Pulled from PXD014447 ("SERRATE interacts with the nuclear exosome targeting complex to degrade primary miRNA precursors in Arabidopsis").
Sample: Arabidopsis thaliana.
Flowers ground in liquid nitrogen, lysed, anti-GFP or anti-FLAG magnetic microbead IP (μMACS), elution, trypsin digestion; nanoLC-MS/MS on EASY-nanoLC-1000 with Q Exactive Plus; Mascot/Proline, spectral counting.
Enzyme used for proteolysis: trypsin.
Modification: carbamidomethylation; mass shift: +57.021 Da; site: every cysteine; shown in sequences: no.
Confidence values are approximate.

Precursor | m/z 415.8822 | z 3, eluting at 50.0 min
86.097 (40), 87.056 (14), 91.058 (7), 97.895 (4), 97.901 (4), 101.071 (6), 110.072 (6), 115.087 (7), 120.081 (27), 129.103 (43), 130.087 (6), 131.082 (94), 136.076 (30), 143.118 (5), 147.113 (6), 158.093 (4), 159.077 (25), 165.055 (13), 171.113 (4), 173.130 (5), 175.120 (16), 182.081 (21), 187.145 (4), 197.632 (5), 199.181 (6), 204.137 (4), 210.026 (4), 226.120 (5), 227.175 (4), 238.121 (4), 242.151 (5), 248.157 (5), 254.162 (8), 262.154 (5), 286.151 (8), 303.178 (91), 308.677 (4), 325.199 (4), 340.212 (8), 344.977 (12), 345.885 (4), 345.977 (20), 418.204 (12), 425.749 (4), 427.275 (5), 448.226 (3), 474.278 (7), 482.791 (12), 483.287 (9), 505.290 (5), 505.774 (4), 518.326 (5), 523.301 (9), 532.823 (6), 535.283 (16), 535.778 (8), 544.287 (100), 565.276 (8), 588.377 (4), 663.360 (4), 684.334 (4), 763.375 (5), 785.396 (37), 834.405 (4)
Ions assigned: y1 175.120, y2 303.178, y3 418.204, y4 565.276, y6 763.375, y7 834.405, y9 2+ 544.287, b2 159.077, y1-NH3 158.093, y2-NH3 286.151, y9-H2O 2+ 535.283, y9-NH3 2+ 535.778, b3-H2O 238.121, b7-H2O 663.360, a2 131.082, int(PR) 254.162, int(APR) 325.199, int(PRAPT) 523.301, Q immonium 101.071, F immonium 120.081
Interpretation: SAPRAPTFDQR 0.99
Calculated mass: 1244.6262 Da
Matched intensity: 52%
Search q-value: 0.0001
Stretches of unproven order: S1-A2, P3-R4, P6-T7